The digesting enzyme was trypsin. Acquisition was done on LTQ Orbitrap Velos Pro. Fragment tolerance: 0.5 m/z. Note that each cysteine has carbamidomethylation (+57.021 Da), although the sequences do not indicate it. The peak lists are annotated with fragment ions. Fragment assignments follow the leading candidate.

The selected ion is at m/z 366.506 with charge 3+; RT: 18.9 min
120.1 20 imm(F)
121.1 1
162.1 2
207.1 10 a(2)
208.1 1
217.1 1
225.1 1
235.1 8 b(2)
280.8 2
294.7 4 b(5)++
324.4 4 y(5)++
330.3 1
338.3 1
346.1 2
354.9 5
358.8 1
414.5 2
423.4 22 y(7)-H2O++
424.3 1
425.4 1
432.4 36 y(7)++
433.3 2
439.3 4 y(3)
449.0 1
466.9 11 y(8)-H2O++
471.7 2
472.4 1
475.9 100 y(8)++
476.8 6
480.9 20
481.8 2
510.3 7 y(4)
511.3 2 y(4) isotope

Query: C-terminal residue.
R, that is, arginine.

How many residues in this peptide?
9 residues long.

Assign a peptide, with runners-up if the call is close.
FSESHATYR (99%)

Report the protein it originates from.
Serine/threonine-protein kinase PknE (pknE, P9WI77), residues 187 to 195.